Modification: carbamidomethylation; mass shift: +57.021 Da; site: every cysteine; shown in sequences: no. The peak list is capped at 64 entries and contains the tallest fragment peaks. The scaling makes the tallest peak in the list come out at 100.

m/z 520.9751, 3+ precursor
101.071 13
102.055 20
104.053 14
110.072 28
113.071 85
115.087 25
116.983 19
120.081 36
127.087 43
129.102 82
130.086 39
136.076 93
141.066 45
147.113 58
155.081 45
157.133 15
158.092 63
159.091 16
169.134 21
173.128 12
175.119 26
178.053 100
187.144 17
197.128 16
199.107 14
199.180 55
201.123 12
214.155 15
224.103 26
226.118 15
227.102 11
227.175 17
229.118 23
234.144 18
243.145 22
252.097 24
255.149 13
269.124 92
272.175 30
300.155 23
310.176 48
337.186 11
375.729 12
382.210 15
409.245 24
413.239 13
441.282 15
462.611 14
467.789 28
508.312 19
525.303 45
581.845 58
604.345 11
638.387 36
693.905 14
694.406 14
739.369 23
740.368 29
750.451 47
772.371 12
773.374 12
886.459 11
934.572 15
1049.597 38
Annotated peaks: y1 147.11, y2 310.18, y3 409.25, y4 508.31, y6 750.45, y6++ 375.73, y8 934.57, y8++ 467.79, y9 1049.60, y9++ 525.30, y10++ 581.85, y11++ 638.39, y1-H2O 129.10, y1-NH3 130.09, y12-NH3++ 693.91, b2-NH3 269.12, b3-NH3 382.21, int. IDA 300.16, int. IIDA 413.24, int. NKVV 441.28, immonium Q 101.07, immonium Y 136.08, y12-NH3++ 13C 694.41
Suggested sequence: R[Deamidated]QIIDAINKVVYK [75%]

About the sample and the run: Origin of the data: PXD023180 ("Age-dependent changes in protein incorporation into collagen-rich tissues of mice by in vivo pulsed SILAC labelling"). The sample comes from Mus musculus. The sample: treatment: pulsed SILAC heavy lysine diet. The proteins underwent trypsin digestion. Fragmentation used: HCD.